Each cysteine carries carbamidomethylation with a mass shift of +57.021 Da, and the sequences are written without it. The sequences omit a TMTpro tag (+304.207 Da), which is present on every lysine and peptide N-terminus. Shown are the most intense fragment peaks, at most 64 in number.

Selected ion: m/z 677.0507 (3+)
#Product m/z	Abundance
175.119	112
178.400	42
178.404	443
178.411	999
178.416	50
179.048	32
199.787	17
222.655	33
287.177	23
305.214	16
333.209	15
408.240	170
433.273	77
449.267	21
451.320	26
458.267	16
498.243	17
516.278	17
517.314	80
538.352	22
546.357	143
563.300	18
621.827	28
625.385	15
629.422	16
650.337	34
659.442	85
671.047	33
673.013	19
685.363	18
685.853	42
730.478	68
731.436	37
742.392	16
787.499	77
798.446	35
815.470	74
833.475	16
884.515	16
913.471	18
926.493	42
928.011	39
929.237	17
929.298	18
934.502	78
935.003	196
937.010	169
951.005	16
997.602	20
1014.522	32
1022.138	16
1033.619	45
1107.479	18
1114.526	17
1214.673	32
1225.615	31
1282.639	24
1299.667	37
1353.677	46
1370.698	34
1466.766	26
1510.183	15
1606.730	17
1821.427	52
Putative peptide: QLLAGPNTDLEELRR
ID confidence: 99%
Elemental formula: C81[13C]7H150N24[15N]2O28; Calculated monoisotopic mass: 2028.1288 Da; Precursor mass error: +0.7 ppm; Matched intensity: 35%; Bonds covered: 10 of 14; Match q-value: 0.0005; Protein's organism: Homo sapiens; Neutral mass: 2028.130 Da; Order taken from the database: P6-N7, T8-D9, L10-E11, L13-R14
Assigned peaks:
175.119  y1
222.655  y3^2+
287.177  y4^2+
305.214  whole tag
408.240  y6^2+
433.273  b1
516.278  y8^2+
546.357  b2
621.827  y10^2+
650.337  y11^2+
659.442  b3
671.047  precursor-H2O^3+
685.363  y5-NH3
685.853  y12^2+
730.478  b4
742.392  y13^2+
787.499  b5
798.446  y6-NH3
815.470  y6
913.471  y7-NH3
928.011  b14^2+
1014.522  y8-NH3
1214.673  b9
1225.615  y10-NH3
1282.639  y11-NH3
1299.667  y11
1353.677  y12-NH3
1370.698  y12
1466.766  y13-NH3

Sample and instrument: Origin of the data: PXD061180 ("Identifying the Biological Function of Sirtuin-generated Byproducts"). The sample material stems from Homo sapiens. Cleavage enzyme: trypsin. For these measurements the instrument was Orbitrap Fusion Lumos and fragmentation was done by HCD.